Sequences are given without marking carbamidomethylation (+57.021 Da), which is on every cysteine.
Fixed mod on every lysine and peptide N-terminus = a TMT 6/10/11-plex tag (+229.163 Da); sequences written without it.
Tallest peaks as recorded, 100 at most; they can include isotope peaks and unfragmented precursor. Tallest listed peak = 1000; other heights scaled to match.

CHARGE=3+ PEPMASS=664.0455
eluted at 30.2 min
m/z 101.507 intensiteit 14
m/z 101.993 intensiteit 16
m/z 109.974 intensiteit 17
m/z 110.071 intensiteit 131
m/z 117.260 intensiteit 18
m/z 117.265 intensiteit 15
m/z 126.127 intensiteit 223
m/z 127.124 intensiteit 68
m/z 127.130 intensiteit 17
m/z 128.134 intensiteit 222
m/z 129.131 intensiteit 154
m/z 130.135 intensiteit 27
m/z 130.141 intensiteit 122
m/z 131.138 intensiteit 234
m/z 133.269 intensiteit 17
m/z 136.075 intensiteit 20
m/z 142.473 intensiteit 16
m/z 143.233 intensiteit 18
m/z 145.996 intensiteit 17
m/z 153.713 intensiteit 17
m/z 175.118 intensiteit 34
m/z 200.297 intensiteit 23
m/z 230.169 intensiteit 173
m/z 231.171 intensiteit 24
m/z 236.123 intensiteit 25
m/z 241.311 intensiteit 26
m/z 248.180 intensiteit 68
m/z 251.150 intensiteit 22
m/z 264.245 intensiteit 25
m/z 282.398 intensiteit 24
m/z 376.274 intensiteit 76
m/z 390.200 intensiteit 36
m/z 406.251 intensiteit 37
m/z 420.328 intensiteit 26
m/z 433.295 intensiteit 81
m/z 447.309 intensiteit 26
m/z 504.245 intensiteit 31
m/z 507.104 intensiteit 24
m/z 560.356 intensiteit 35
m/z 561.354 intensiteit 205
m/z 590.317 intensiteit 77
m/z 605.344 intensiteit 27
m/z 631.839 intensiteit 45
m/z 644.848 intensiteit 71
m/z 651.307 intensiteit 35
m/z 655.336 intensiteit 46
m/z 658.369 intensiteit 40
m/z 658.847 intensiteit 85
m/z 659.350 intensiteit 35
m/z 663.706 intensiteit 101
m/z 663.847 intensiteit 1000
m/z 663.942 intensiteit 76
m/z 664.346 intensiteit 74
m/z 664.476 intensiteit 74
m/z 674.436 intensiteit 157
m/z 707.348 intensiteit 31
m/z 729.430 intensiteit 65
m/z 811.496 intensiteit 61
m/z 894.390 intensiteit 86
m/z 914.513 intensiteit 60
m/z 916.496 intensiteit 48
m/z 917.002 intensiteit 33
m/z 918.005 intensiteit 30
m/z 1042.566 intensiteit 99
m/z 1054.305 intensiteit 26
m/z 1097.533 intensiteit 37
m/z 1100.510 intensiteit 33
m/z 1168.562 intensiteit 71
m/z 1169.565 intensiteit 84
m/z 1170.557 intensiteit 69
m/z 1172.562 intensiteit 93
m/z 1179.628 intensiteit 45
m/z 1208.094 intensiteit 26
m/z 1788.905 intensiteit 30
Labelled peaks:
* 110.07 = imm H
* 126.13 = reporter ion
* 127.12 = reporter ion
* 127.13 = reporter ion
* 128.13 = reporter ion
* 129.13 = reporter ion
* 130.14 = reporter ion
* 130.14 = reporter ion
* 131.14 = reporter ion
* 230.17 = intact tag
* 231.17 = intact tag 13C
* 251.15 = HL internal
* 376.27 = y1
* 406.25 = y6^2
* 447.31 = y2
* 561.35 = y4
* 590.32 = b9^2
* 658.37 = p-NH3^3
* 658.85 = b10^2
* 659.35 = b10^2 13C
* 674.44 = y5
* 729.43 = b5
* 811.50 = y6
* 914.51 = b7
* 1042.57 = b8
* 1179.63 = b9
Rank 1: LSIGEGQQHHLGGAK
Assignment confidence: confident
Theoretical neutral mass: 1989.1162 Da
Mass error: -0.7 ppm
Explained intensity: 46%
Cleavages seen: 8 of 14
Observed mass: 1989.115 Da
Order not fixed by the main ion series: L1-E5, G6-Q7

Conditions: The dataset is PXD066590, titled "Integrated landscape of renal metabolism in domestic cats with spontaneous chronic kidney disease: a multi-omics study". Sample from Felis catus. Sample conditions: material: kidney cortex. Enzymatic digestion was performed using trypsin. Spectra were acquired on Orbitrap Fusion Lumos.